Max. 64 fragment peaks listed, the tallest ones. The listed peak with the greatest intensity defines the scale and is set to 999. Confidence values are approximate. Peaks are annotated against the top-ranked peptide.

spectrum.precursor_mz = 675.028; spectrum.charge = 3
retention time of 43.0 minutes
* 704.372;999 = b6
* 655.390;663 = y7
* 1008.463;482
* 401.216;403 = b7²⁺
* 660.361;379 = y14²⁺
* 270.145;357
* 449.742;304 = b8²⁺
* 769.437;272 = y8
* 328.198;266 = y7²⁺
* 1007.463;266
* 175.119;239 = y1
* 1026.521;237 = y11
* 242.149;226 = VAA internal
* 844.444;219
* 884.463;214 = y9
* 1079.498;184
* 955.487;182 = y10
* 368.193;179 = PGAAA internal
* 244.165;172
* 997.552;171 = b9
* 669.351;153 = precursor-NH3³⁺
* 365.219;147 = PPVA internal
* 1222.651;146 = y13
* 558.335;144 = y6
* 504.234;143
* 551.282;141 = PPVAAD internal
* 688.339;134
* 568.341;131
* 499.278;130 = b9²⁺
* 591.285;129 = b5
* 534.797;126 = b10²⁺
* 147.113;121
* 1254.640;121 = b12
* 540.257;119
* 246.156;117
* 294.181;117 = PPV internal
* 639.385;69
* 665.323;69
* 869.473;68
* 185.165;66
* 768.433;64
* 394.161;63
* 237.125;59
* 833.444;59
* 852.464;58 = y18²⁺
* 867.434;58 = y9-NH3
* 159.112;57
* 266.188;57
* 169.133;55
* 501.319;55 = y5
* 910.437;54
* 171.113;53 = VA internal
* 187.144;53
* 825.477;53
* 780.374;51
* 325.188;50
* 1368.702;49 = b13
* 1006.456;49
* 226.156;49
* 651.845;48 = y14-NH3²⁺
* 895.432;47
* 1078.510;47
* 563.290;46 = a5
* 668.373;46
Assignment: YRDGVIPPVAADNPGAAALR
Conf.: 0.99
Calculated mass: 2022.0647 Da
Matched intensity: 64%
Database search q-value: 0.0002
From protein: methionine--tRNA ligase (metG, Q0RS10)
Measured neutral mass: 2022.062 Da

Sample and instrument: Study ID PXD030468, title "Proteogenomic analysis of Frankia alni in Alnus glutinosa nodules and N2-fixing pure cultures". Origin (species): Frankia alni. Pellets lysed in LDS buffer with bead-beating, short SDS-PAGE, single-band in-gel reduction, iodoacetamide alkylation and trypsin digestion. NanoLC C18 60 min gradient on a Q Exactive HF, Top20 data-dependent acquisition, spectral counting. Sample conditions: strain: ACN14a. enzyme=trypsin. Mass spectrometer: Q Exactive HF.